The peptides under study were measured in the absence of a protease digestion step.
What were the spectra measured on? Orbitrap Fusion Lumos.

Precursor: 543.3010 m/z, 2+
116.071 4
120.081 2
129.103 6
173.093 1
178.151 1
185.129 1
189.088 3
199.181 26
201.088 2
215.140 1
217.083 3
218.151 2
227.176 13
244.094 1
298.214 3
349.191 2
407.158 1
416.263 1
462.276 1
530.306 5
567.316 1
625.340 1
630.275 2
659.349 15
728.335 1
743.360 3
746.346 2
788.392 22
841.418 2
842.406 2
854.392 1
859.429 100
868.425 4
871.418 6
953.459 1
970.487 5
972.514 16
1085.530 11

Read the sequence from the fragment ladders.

From precursor m/z 543.3010 and charge 2+, the neutral mass comes to 1084.587 Da.

Take water plus a proton (19.018) as the start and read the y series from the C-terminus:
y? 416.263: +397.245 = an unread stretch
y? 530.306: +114.043 = N
y? 659.349: +129.043 = E
y? 788.392: +129.043 = E
y? 859.429: +71.037 = A
y? 972.514: +113.085 = L/I
Intact peptide (MH+) less the final y ion: 113.08 = L/I

We read the b series from the N-terminus, starting from a proton (1.007):
b2 227.176: +226.169 = possibly L/I + L/I
b3 298.214: +71.038 = A

Reading, N- to C-terminus: LLAEEN[397.245] (unresolved stretches are given as masses). Mass does not tell L from I, so L stands for either.

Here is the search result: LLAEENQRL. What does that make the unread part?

- QRL: calculated 397.244, observed 397.245
The whole peptide comes to 1084.588 Da, against 1084.587 measured.

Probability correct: 95%
Fragment ions: AE-CO internal 173.093, LA internal 185.129, a2 199.181, AE internal 201.088, b2 227.176, EN internal 244.094, b3 298.214, y3 416.263, y4 530.306, y5 659.349, y6 788.392, y7-H2O 841.418, y7-NH3 842.406, y7 859.429, y8 972.514
Likely also present: SENEYIMKA (2+, m/z 542.75): b2 217.083, y2 218.151, y3 349.191, y4 462.276, y5 625.340, y7 868.425